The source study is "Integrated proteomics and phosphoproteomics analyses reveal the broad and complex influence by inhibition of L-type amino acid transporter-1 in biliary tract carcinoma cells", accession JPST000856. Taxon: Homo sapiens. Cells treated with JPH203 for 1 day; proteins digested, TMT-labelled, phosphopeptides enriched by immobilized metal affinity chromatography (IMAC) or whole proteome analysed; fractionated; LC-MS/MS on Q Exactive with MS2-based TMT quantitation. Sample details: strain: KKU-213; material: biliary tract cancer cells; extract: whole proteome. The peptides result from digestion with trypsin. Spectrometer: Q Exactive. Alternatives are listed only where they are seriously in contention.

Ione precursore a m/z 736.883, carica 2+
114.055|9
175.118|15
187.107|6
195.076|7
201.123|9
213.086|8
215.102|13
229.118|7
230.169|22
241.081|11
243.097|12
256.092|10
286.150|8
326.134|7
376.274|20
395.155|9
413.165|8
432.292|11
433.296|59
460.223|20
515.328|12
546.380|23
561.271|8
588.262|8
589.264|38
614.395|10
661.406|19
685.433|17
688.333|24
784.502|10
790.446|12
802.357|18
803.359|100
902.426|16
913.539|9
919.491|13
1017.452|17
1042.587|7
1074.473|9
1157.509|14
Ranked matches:
1) [+42.0106]-AETSEEVAVLVQR | near certain
Modifications: acetylation on the N-terminus
Molecular formula: C62H105N17O24
Intensity explained: 21%
Bonds covered: 9 of 12
Organism: Homo sapiens
Neutral mass: 1471.751 Da
Order not shown by the fragments: T3-S4, L10-Q12
Fragment annotation:
  114.055 b1
  175.118 y1
  215.102 a2
  243.097 b2
  286.150 y2-NH3
  326.134 b3-H2O
  413.165 b4-H2O
  515.328 y4
  614.395 y5
  685.433 y6
  784.502 y7
  913.539 y8
  1042.587 y9